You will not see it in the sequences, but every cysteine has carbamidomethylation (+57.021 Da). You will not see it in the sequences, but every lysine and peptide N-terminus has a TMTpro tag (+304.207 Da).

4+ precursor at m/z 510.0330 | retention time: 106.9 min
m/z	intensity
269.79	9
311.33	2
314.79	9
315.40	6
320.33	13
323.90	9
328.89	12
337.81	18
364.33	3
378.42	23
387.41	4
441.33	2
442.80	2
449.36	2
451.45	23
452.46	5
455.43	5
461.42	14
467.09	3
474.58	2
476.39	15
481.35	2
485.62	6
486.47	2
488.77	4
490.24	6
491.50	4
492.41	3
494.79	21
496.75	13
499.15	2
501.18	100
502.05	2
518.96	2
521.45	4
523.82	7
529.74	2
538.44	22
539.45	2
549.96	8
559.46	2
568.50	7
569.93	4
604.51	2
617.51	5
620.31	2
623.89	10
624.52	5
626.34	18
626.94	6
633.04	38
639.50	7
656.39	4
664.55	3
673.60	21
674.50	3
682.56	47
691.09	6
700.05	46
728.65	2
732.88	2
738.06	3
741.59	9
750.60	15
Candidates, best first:
#1 GNPTVEVDLFTSK, carrying a sodium ion in place of a proton (+21.982 Da) at an undetermined site (good, 90%)
Source protein: Alpha-enolase (ENO1, P06733) | Residues: 16-28 | Organism: Homo sapiens | Observed mass: 2036.103 Da
What each peak is:
- 269.79: y2^2
- 320.33: y3^2
- 451.45: y1
- 452.46: y1+i
- 476.39: b2
- 501.18: b7^2
- 538.44: y2
- 539.45: y2+i
- 626.34: b9^2
- 633.04: y8^2
- 639.50: y3
- 673.60: y9-H2O^2
- 682.56: y9^2
- 700.05: b10^2
- 741.59: b11-H2O^2
- 750.60: b11^2

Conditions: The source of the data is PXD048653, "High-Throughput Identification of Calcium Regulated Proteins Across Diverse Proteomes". The sample derives from Homo sapiens. Conditions of this sample: strain: HEK293T; material: cell lysate, soluble fraction after heating; treatment: thermal gradient 42-62 °C (PISA); fraction: 3. Cleavage enzyme: trypsin. Fragmentation by CID; spectra measured on Orbitrap Eclipse. Fragments were measured at unit resolution, so match them within 0.5 m/z.